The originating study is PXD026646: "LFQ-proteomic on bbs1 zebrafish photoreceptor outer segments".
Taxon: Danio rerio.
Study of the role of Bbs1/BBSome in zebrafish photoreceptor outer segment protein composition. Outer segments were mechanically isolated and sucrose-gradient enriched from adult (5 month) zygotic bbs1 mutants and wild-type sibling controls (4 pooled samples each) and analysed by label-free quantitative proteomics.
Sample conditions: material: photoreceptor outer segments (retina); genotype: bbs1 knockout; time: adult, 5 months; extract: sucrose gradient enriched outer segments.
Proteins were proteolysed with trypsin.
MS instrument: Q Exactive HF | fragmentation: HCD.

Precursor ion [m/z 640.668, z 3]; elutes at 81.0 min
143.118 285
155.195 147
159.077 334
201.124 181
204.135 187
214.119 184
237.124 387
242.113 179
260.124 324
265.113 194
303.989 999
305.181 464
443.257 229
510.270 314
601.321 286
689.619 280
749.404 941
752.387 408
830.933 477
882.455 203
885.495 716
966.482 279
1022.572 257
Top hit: TGTYSQLFHPEQLITGK - fairly confident, 90%
Formula: C87H134N22O27 | Protein match: Tubulin, alpha 2 isoform X1 (tuba2, A0AC58GPU6) | Residues whose order the peaks leave open: T1-G2, S5-F8, P10-I14, G16-K17
Interpreted peaks: 159.077 (b(2)) | 201.124 (y(4)-NH3++) | 204.135 (y(2)) | 242.113 (b(3)-H2O) | 260.124 (b(3)) | 305.181 (y(3)) | 443.257 (y(8)++) | 749.404 (y(13)++) | 830.933 (y(14)++) | 885.495 (y(8)) | 1022.572 (y(9))